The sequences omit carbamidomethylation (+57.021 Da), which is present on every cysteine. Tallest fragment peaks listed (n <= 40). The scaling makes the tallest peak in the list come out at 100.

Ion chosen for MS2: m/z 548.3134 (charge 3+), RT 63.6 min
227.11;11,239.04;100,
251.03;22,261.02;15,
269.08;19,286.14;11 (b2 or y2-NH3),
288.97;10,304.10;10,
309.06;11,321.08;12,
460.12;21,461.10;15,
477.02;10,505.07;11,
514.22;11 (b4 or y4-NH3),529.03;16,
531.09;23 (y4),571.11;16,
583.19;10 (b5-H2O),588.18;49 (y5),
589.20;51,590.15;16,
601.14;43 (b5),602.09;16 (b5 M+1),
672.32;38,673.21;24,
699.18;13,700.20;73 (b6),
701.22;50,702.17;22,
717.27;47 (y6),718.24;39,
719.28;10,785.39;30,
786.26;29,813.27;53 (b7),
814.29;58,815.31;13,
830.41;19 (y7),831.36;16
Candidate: ERVESVLIEGVERK (confidence 0.99)
PTMs: none
Formula: C70H123N21O24
Calculated monoisotopic mass: 1641.9050 Da
Explained intensity: 34%
Precursor neutral mass: 1641.918 Da
Stretches of unproven order: E1-S5, V11-K14

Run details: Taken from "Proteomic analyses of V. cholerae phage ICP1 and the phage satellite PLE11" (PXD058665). Organisms in this study: Vibrio cholerae O1 biovar El Tor str. N16961 and Vibrio phage ICP1_2006_E. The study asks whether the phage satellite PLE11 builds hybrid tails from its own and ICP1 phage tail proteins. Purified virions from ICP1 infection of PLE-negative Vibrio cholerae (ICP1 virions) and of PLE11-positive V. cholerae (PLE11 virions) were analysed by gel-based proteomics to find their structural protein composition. Sample conditions: strain: ICP1_2006_Dha_E deltaCRISPR deltacas2-3; material: purified ICP1 virions; genotype: PLE-negative host; treatment: infection with ICP1_2006_Dha_E deltaCRISPR deltacas2-3 at MOI 2.5. Proteins were digested with trypsin. Mass spectrometer Orbitrap Fusion Lumos, fragmentation HCD. MS2 resolution: low (0.5 m/z tolerance).